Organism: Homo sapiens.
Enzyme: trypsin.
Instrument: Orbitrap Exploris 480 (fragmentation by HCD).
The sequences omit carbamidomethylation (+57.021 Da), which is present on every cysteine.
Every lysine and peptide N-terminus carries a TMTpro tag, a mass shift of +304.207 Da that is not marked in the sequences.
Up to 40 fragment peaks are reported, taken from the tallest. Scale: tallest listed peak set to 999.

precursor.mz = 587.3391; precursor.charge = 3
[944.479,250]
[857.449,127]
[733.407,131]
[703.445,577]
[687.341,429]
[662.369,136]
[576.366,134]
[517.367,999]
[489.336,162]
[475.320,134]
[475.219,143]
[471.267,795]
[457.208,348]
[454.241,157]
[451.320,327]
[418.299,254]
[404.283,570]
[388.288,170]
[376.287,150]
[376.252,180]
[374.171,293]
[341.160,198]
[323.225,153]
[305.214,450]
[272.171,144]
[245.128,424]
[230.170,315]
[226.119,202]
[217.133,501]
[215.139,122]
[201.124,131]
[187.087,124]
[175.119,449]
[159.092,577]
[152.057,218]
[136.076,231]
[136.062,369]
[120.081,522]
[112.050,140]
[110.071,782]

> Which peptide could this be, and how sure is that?
VLWLSGLSEPGAAR (confident, 99%)

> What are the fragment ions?
159.09	Imm-W
175.12	y1
201.12	int(LS)
226.12	int(PGA)
305.21	intact tag
376.29	a1
404.28	b1
454.24	y5-NH3
471.27	y5
517.37	b2
687.34	y7
703.45	b3
857.45	y9
944.48	y10

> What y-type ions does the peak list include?
y1, y5, y7, y9 and y10.